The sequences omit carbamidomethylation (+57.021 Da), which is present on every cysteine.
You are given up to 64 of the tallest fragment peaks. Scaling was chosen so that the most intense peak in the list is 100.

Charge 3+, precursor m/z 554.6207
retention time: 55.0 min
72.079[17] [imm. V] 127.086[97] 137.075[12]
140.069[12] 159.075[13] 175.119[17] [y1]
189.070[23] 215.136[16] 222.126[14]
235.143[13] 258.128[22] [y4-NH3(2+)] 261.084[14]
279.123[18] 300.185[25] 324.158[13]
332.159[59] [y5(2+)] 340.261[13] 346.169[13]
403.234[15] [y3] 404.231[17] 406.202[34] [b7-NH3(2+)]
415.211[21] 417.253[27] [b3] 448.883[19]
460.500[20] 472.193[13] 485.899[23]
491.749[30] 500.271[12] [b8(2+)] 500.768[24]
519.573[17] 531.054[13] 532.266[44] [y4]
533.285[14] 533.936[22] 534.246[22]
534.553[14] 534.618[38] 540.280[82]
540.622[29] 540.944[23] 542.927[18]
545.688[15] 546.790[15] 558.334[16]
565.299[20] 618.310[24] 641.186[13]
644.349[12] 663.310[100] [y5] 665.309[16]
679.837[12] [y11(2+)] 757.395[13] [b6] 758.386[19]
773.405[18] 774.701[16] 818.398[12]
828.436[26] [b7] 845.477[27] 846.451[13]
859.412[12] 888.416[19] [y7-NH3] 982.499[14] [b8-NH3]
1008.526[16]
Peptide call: FRLPENAK[+43.0058]MEEVR 0.90
PTMs: carbamylation on K8; Precursor error: +2.9 ppm; Bonds covered: 8 of 12; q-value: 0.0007; Order not shown by the fragments: F1-R2, P4-N6, E11-V12

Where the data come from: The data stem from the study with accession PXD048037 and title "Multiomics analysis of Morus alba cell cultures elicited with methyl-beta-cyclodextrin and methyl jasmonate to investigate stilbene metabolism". Species of origin: Morus alba. The sample: material: suspension culture cells; extract: total protein, phenol extraction, tryptic digest. Proteins were subjected to digestion with trypsin. Instrument: 6550 iFunnel Q-TOF LC/MS; fragmentation: CID.